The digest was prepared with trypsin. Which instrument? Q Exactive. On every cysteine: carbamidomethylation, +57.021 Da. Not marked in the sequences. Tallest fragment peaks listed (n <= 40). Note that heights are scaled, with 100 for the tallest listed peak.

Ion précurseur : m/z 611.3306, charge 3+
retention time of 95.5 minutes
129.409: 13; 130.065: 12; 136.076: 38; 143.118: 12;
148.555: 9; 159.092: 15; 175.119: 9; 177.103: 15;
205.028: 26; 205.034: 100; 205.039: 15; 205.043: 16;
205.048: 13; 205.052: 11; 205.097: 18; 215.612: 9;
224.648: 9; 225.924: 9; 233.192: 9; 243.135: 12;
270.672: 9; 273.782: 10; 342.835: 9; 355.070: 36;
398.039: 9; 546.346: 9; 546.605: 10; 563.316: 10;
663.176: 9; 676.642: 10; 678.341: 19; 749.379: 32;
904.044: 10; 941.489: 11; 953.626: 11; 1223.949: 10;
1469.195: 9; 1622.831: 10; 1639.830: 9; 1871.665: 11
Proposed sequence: LESIISGAAQLADSISTR, 90%
Mods: none
Precursor error: +0.7 ppm
Intensity explained: 13%
Bonds covered: 5 of 17
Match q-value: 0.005
Peak identities:
175.119: y1
563.316: y5
678.341: y6
749.379: y7
243.135: b2